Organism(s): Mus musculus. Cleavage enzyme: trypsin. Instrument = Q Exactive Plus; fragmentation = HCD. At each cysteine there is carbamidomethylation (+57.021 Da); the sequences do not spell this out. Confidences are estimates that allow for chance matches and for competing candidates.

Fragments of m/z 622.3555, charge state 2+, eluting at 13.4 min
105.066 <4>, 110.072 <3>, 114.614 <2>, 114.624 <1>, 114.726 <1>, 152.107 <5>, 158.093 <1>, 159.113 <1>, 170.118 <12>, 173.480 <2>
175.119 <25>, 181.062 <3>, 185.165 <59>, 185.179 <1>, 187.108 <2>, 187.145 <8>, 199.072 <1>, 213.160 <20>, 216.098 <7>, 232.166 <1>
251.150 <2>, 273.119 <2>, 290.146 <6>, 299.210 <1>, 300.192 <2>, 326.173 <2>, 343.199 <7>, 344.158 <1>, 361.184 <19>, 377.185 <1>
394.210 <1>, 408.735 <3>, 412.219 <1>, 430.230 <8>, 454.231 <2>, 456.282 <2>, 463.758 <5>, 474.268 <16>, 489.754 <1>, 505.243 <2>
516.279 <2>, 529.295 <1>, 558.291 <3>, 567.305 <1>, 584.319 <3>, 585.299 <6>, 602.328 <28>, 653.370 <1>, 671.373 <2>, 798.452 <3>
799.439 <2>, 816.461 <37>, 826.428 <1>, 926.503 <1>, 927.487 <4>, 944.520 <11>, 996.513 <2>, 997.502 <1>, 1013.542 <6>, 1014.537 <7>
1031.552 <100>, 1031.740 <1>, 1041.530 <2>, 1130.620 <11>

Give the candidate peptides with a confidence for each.
IVSQK(+86.04)QIADR
Estimated confidence: 90%
Also possible: none in contention

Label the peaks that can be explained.
158.093 -> y1-NH3; 159.113 -> int(VS-CO); 175.119 -> y1; 185.165 -> a2; 187.108 -> int(VS); 213.160 -> b2; 216.098 -> int(SQ); 273.119 -> y2-NH3; 290.146 -> y2; 300.192 -> b3; 343.199 -> int(QK(+86.04)); 344.158 -> y3-NH3; 361.184 -> y3; 408.735 -> y6^2; 412.219 -> int(SQK(+86.04)-H2O); 430.230 -> int(SQK(+86.04)); 456.282 -> int(K(+86.04)QI); 463.758 -> y7-H2O^2; 474.268 -> y4; 516.279 -> y8^2; 558.291 -> int(SQK(+86.04)Q); 584.319 -> y5-H2O; 585.299 -> y5-NH3; 602.328 -> y5; 798.452 -> y6-H2O; 799.439 -> y6-NH3; 816.461 -> y6; 926.503 -> y7-H2O; 927.487 -> y7-NH3; 944.520 -> y7; 1013.542 -> y8-H2O; 1014.537 -> y8-H2O 13C; 1031.552 -> y8; 1130.620 -> y9

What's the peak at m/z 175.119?
The identity of the m/z 175.119 peak is y1: the last residue (R), charge 1+.

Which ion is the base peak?
m/z: 1031.552 | Ion: y8 | Description: the last 8 residues (SQKQIADR), charge 1+

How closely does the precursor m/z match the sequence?
theoretical_mz=622.3539; error=+2.6 ppm.